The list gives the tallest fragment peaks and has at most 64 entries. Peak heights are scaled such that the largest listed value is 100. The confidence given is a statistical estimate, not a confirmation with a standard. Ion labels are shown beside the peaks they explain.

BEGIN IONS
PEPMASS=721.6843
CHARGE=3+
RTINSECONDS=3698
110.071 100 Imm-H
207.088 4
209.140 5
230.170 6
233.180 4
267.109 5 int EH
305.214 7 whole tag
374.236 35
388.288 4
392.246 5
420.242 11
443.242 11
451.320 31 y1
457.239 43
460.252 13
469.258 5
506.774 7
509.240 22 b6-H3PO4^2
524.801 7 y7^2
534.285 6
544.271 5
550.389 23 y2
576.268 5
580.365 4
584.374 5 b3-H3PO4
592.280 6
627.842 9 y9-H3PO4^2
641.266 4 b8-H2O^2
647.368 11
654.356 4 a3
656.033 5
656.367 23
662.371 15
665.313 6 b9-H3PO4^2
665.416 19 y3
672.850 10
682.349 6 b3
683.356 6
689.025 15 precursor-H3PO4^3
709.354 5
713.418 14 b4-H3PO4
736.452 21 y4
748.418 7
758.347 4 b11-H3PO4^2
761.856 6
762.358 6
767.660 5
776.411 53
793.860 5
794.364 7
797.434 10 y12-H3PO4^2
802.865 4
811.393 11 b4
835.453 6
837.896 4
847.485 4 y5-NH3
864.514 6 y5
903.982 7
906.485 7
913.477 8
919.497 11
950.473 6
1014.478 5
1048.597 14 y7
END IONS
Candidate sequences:
  [+304.2071]-S[+79.9663]PLEHS[+79.9663]PSQADVK[+304.2071] (0.99)
PTMs: a TMTpro tag on the N-terminus, phosphorylation on S1, phosphorylation on S6 and a TMTpro tag on K13
Theoretical neutral mass: 2162.0307 Da
Intensity explained: 47%
Bond coverage: 8 of 12
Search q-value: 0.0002
Protein: Voltage-gated delayed rectifier potassium channel KCNH5 (Kcnh5, Q920E3)
Residues: 883-895
Taxon: Mus musculus

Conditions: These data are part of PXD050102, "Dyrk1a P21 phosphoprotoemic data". Sample species: Mus musculus. The sample: material: whole brain; time: postnatal day 21; extract: phosphopeptide immunoaffinity enrichment. The proteins were cleaved with trypsin. The instrument was Orbitrap Fusion, and the fragmentation method was HCD.